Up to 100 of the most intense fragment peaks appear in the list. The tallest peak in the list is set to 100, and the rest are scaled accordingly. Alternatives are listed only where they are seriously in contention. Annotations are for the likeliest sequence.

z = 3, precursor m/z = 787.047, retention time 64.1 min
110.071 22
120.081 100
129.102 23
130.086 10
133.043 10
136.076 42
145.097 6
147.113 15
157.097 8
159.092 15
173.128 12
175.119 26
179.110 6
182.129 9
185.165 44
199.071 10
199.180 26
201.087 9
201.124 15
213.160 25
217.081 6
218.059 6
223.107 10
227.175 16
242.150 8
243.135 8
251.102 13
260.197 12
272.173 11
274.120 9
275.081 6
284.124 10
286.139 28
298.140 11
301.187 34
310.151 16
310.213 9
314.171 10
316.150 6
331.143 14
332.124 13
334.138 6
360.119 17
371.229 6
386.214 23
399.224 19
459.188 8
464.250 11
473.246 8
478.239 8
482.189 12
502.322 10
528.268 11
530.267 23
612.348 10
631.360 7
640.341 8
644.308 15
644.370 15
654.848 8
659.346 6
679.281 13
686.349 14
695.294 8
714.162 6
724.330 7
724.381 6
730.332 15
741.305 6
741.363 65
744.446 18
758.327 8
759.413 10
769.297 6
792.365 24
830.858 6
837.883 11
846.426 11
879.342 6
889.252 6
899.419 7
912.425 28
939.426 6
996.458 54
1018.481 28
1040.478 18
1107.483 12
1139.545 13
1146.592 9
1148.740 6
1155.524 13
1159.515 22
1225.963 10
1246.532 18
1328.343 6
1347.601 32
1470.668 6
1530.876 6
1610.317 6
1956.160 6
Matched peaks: 175.119 -> y1+ +R, 386.214 -> y3+ +PN, 473.246 -> y4+ +S, 530.267 -> y5+ +G, 644.308 -> y6+ +N, 741.363 -> y7+ +P, 912.425 -> y9+ +GN, 1040.478 -> y10+ +Q, 1139.545 -> y11+ +V, 213.160 -> b2+ +LV, 1107.483 -> b10+, 724.330 -> y7-NH3+, 185.165 -> a2+, 275.081 -> internal-C(+57.02)GG, 133.043 -> immonium C(cam), 136.076 -> immonium Y, 159.092 -> immonium W
Top hit: LVYSPSWC(+57.02)GGLVQGNPNGSPNR
Conf.: 99%
Runners-up: none in contention
Modifications: carbamidomethylation on C8 | Protein match: Inactive serine/threonine-protein kinase TEX14 (TEX14, Q8IWB6) | Precursor neutral mass: 2358.119 Da | Residues whose order the peaks leave open: L1-V2, Y3-G10, G14-N15, P20-N21

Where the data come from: Biological source: Homo sapiens. Sample details: clinical group: histologically normal; time: adult; material: testis; extract: basic reversed-phase peptide fractionation; method: basic reversed-phase fractionation, LTQ Orbitrap Elite; fraction: 03. The protease used was trypsin. Fragmentation used: HCD.